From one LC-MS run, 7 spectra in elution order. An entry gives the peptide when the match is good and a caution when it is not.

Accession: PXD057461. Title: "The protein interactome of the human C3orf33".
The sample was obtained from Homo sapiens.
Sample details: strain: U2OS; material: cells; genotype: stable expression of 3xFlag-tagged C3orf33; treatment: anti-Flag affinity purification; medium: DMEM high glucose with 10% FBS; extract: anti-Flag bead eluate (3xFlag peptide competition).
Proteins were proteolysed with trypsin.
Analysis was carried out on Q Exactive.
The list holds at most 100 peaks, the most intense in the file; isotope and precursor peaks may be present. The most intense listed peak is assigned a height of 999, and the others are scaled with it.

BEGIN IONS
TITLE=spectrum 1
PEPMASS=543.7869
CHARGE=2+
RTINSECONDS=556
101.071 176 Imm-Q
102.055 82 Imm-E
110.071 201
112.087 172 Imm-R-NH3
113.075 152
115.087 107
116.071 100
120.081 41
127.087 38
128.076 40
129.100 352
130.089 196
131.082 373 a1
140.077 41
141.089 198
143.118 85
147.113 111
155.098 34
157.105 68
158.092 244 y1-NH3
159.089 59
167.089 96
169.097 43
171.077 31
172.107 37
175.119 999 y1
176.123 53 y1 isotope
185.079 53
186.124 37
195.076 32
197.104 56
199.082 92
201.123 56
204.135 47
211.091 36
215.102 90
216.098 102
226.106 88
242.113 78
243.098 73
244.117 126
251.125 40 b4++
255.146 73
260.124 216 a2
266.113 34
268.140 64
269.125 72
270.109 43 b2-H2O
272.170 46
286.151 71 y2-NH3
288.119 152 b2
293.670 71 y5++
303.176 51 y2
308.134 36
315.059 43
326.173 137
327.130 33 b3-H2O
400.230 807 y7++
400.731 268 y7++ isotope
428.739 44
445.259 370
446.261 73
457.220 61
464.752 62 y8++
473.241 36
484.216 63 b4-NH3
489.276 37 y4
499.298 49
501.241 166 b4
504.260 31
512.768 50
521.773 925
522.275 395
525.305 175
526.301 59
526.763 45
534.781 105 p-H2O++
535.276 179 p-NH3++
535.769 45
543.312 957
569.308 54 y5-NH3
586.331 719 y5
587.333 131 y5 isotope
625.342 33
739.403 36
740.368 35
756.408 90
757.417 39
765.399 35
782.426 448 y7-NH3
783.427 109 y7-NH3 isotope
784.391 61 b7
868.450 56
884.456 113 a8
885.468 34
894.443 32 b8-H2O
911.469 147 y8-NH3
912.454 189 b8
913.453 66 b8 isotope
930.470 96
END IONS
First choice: [Carbamidomethyl]-TEGRPSVQR
Est. probability: 0.75
Not ruled out: something unlisted (0.25)
Precursor neutral mass: 1085.559 Da

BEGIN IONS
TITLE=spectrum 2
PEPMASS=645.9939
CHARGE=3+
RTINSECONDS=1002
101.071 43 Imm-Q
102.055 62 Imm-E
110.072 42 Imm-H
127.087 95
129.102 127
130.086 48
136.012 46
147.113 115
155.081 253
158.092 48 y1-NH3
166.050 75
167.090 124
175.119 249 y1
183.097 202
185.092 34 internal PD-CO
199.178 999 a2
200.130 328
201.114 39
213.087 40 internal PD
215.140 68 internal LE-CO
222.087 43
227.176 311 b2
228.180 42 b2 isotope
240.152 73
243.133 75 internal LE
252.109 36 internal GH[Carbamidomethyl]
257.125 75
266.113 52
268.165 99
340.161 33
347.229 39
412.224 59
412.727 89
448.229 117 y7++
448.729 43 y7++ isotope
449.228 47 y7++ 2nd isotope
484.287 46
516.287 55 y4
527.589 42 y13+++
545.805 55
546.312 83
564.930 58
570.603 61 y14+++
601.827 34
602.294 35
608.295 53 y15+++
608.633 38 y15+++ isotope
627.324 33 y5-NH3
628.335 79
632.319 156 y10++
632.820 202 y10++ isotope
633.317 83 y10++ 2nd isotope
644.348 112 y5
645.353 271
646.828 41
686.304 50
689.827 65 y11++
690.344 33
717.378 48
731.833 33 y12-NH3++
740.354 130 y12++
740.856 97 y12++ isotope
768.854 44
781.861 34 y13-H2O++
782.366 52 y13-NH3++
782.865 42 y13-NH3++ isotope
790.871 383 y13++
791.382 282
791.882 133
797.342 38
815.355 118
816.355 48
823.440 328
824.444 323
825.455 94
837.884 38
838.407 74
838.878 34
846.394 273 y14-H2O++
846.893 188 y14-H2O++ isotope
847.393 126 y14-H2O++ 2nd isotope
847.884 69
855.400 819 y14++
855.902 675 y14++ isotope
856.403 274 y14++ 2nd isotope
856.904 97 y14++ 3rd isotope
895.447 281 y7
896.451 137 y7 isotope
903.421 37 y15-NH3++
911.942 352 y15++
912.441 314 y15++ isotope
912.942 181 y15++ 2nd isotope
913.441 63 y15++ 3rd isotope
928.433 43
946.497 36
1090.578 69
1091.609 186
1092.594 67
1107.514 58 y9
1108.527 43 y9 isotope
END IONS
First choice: LLETTDRPDGH[Carbamidomethyl]QNNLR
Est. probability: 0.75
Not ruled out: something unlisted (0.25)
Precursor neutral mass: 1934.960 Da

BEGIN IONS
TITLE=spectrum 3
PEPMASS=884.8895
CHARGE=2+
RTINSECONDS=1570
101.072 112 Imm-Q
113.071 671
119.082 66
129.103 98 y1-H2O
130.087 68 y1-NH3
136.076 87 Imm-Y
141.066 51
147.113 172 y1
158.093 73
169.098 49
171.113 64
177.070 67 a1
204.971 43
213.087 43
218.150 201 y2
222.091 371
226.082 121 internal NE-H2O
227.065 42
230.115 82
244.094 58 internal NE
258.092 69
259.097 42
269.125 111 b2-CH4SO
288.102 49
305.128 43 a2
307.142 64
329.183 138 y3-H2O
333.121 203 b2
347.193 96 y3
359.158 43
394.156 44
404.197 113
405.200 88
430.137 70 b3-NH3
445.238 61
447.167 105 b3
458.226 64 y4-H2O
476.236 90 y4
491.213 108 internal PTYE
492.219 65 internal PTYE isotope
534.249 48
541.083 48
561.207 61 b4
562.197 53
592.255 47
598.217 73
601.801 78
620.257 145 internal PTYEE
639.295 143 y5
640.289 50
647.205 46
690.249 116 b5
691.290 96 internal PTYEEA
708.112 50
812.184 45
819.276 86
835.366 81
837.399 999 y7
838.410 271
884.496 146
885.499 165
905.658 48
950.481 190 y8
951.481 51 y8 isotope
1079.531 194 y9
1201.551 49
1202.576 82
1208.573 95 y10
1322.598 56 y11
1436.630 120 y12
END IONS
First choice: [Carbamidomethyl]-M[Oxidation]QNNEELPTYEEAK
Est. probability: 0.70
Not ruled out: something unlisted (0.30)
Precursor neutral mass: 1767.764 Da

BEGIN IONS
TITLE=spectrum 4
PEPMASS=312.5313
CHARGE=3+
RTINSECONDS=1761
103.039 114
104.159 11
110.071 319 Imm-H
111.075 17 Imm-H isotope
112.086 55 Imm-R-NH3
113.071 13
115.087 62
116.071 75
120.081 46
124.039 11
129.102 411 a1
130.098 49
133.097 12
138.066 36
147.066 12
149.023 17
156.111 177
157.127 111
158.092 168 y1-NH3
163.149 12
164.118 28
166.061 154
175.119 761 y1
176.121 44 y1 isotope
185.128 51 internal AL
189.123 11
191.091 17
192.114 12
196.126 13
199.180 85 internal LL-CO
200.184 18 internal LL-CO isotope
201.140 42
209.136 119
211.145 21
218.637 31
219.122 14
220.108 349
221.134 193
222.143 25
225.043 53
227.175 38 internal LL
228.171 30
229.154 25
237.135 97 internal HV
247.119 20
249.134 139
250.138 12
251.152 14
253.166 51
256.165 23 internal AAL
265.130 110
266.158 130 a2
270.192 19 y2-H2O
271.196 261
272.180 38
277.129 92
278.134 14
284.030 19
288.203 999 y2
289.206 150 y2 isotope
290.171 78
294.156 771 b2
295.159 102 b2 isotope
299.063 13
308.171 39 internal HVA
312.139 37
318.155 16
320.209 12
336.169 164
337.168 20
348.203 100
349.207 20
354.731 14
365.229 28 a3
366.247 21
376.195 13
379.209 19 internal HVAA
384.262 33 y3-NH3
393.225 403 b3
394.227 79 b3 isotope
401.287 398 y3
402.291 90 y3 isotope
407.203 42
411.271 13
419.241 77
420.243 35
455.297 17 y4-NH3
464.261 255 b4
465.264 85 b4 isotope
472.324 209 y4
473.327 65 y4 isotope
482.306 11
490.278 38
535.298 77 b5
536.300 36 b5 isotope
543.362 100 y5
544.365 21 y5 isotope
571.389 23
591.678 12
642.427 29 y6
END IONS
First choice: [Carbamidomethyl]-VHVAALLR
Est. probability: 0.45
Not ruled out: VH[Carbamidomethyl]VAALLR (0.30); something unlisted (0.25)
The doubt is over which residue is modified.
Precursor neutral mass: 934.572 Da

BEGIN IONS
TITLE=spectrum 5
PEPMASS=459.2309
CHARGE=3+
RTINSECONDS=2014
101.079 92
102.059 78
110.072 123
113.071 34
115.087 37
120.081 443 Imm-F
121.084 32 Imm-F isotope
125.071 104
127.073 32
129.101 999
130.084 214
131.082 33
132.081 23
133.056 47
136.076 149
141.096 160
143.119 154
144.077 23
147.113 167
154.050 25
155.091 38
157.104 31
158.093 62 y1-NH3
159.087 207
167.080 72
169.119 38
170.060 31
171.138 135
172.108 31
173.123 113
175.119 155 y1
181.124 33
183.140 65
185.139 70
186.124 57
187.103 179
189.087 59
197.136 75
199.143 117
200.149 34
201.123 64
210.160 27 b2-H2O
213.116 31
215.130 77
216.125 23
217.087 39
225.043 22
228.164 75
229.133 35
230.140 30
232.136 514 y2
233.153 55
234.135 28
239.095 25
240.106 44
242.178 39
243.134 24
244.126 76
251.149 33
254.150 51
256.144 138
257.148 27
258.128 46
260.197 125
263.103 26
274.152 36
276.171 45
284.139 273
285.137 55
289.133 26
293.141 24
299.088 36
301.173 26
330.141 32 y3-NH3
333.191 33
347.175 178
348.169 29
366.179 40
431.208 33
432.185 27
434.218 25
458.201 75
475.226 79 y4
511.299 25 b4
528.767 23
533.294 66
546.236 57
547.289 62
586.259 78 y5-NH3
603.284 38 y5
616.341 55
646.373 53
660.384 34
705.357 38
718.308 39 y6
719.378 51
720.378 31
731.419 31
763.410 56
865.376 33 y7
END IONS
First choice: KVPWFDQQN[Deamidated]GR
Est. probability: 0.99
PTMs: deamidation on N9
Explained intensity: 19%
Protein's organism: Homo sapiens
Precursor neutral mass: 1374.671 Da

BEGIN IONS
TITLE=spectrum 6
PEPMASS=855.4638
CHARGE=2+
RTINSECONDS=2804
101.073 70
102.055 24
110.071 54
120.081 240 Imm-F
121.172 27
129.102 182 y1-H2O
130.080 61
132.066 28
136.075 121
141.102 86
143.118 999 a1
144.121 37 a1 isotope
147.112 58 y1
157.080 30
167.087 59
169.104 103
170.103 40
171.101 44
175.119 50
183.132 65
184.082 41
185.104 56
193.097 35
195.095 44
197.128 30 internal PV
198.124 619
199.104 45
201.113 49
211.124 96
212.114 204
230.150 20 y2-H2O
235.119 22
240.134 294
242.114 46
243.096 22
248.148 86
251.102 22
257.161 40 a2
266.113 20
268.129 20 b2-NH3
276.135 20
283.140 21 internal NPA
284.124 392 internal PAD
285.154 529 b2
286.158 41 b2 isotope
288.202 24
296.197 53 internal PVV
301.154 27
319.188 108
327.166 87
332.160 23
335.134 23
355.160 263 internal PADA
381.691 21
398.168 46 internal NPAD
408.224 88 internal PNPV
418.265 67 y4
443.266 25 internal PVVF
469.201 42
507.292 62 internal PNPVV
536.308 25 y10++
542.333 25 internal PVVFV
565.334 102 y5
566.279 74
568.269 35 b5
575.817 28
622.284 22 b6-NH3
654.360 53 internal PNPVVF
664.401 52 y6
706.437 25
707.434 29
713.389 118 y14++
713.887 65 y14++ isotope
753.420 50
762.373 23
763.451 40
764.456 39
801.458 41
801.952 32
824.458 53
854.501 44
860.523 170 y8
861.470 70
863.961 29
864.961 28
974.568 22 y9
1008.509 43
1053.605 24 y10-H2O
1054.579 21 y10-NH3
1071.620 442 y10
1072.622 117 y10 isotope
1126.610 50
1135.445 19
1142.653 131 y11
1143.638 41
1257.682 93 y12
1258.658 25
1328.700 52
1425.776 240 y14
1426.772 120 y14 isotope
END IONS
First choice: [Carbamidomethyl]-LNPADAPNPVVFVATK
Est. probability: 0.65
Not ruled out: something unlisted (0.35)
Precursor neutral mass: 1708.913 Da

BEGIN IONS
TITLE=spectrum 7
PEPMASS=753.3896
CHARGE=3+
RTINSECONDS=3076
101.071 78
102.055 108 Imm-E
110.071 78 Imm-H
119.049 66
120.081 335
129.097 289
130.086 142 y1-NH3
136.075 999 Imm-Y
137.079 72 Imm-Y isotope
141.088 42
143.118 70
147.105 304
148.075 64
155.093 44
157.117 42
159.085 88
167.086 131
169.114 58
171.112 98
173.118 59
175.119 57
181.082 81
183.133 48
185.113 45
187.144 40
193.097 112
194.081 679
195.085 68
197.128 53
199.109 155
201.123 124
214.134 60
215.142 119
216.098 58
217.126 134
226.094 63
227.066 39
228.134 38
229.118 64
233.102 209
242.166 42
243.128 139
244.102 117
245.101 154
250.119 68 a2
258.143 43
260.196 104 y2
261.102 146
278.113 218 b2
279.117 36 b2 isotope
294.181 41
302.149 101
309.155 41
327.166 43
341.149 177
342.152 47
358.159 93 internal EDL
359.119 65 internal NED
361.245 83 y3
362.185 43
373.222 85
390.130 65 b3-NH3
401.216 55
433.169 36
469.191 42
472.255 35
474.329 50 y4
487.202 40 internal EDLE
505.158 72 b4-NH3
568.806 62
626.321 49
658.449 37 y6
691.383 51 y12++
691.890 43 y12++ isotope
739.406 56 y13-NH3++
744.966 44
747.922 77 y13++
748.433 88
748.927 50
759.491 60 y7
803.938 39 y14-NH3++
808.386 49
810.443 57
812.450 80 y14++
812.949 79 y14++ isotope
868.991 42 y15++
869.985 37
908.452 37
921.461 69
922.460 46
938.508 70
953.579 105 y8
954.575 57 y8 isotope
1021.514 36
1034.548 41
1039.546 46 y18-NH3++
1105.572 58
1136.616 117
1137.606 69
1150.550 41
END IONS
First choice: YNEDLELEDAIH[Carbamidomethyl]TAILTLK
Est. probability: 0.90
PTMs: carbamidomethylation on H12
Explained intensity: 32%
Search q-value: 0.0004
Protein's organism: Homo sapiens
Precursor neutral mass: 2257.147 Da